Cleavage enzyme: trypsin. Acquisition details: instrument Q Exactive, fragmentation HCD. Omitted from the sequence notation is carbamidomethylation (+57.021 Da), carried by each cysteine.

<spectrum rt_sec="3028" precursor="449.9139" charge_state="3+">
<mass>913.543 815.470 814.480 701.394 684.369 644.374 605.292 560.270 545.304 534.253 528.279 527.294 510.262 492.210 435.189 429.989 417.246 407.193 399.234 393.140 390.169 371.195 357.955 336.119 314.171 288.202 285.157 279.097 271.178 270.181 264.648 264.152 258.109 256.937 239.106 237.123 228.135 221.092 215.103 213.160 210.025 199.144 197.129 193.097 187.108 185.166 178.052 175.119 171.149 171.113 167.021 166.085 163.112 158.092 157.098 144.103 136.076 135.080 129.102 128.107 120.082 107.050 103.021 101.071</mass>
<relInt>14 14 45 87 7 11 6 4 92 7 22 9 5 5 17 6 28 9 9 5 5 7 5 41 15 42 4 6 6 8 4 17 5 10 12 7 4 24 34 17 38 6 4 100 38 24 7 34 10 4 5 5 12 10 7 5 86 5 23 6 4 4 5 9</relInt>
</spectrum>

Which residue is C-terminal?
Arginine (R).

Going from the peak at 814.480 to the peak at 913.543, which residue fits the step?
Gap of 99.063 observed, consistent with residue mass 99.068 for valine (V).

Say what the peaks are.
y1	175.12
y2	288.20
y3	417.25
y4	545.30
y5	644.37
y6	701.39
y7	814.48
y8	913.54
b2	221.09
b3	336.12
b4	435.19
b5	534.25
y1-NH3	158.09
y2-NH3	271.18
y3-H2O	399.23
y4-H2O	527.29
y4-NH3	528.28
y4-H2O++	264.15
y6-NH3	684.37
a2	193.10
a4	407.19
internal GV-CO	129.10
internal GV	157.10
internal LG	171.11
internal VV-CO	171.15
internal VL-CO	185.17
internal DV-CO	187.11
internal VV	199.14
internal VL	213.16
internal DV	215.10
internal VQ	228.14
internal QE	258.11
internal VLG	270.18
internal YD	279.10
internal GVQ	285.16
internal DVV	314.17
internal QEI	371.20
Imm-Q	101.07
Imm-Y	136.08

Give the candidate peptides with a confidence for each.
1) GYDVVLGVQEIR (0.99)

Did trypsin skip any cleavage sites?
No.

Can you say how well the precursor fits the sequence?
+0.3 ppm, based on a calculated m/z of 449.9137.

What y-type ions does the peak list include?
y1, y2, y3, y4, y5, y6, y7 and y8.

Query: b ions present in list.
b2, b3, b4 and b5.